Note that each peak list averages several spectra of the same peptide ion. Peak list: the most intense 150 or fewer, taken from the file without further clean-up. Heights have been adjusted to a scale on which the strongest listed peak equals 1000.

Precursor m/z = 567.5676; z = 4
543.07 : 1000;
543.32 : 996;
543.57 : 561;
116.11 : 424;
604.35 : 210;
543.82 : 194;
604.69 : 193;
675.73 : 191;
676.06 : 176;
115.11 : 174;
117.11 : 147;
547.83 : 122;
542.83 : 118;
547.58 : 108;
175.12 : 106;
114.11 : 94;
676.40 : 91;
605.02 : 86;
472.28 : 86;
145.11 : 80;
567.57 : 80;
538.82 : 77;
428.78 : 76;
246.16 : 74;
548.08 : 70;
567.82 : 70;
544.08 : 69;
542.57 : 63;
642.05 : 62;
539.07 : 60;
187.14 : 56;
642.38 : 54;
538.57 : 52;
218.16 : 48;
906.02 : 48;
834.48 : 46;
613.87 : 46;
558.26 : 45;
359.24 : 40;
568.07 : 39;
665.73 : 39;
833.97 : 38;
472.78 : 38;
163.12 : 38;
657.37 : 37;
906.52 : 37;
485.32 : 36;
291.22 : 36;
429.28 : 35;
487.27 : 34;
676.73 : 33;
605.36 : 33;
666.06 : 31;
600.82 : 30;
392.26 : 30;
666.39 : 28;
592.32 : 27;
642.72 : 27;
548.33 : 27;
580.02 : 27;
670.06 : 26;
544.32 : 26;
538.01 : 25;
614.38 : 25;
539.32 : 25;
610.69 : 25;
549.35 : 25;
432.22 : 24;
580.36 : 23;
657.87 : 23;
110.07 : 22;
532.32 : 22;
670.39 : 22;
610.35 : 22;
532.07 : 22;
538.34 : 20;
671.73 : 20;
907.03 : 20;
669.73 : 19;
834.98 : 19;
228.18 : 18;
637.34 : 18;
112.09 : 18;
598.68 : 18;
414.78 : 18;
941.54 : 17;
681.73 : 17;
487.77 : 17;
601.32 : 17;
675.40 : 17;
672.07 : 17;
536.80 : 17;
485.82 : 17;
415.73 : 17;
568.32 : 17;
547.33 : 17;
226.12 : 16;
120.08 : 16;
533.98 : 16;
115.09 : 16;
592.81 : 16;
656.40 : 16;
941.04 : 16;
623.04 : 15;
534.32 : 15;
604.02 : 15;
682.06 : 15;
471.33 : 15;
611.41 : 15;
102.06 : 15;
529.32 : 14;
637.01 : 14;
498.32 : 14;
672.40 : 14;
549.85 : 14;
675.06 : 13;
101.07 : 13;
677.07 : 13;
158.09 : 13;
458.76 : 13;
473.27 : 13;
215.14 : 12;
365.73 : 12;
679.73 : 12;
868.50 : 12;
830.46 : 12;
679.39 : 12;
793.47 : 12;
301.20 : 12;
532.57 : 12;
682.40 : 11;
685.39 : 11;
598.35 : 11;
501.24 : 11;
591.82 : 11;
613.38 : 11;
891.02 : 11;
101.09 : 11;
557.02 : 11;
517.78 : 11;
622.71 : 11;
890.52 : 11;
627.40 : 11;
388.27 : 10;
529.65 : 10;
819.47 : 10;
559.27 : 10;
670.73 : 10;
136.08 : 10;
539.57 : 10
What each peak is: 101.07 immonium Q, 102.06 immonium E, 112.09 immonium R-NH3, 114.11 tag reporter, 115.11 tag reporter, 116.11 tag reporter, 117.11 tag reporter, 145.11 tag ion, 158.09 y1-NH3, 175.12 y1, 218.16 a1, 246.16 b1, 359.24 b2, 415.73 y6-H3PO4²⁺, 428.78 b5²⁺, 429.28 b5²⁺ iso1, 432.22 y3, 472.28 y7-H3PO4²⁺, 472.78 y7-H3PO4²⁺ iso1, 473.27 y7-H3PO4²⁺ iso2, 485.32 b6²⁺, 485.82 b6²⁺ iso1, 498.32 internal-PQK(itraq4), 501.24 y4-H3PO4, 536.80 y8-H3PO4²⁺, 538.01 b10³⁺, 538.34 b10³⁺ iso1, 543.07 precursor-H3PO4⁴⁺, 543.32 precursor-H3PO4⁴⁺ iso1, 543.57 precursor-H3PO4⁴⁺ iso2, 543.82 precursor-H3PO4⁴⁺ iso3, 549.35 b7²⁺, 549.85 b7²⁺ iso1, 557.02 b11³⁺, 558.26 y5-H3PO4, 559.27 y5-H3PO4 iso1, 567.57 precursor⁴⁺, 567.82 precursor⁴⁺ iso1, 568.07 precursor⁴⁺ iso2, 568.32 precursor⁴⁺ iso3, 600.82 y9-H3PO4²⁺, 601.32 y9-H3PO4²⁺ iso1, 611.41 internal-LPQK(itraq4), 613.87 b8²⁺, 614.38 b8²⁺ iso1, 637.01 y13³⁺, 637.34 y13³⁺ iso1, 657.37 y10-H3PO4²⁺, 657.87 y10-H3PO4²⁺ iso1, 793.47 y11-H3PO4²⁺, 830.46 y6-H3PO4, 868.50 internal-PQK(itraq4)IQE, 906.02 y13-H3PO4²⁺, 906.52 y13-H3PO4²⁺ iso1, 907.03 y13-H3PO4²⁺ iso2
Putative peptide: (itraq4)-TLPQK(itraq4)IQELK(itraq4)GS(ph)QER
Match confidence: firm
PTMs: an iTRAQ 4-plex tag on the N-terminus, an iTRAQ 4-plex tag on K5, an iTRAQ 4-plex tag on K10 and phosphorylation on S12; Calculated mass: 2266.2412 Da; Intensity explained: 61%; Bond coverage: 10 of 14; From protein: Pyrethroid hydrolase Ces2e (Ces2e, Q8BK48); Taxon: Mus musculus

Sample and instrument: The sample was taken from Mus musculus. Which fragmentation method? HCD.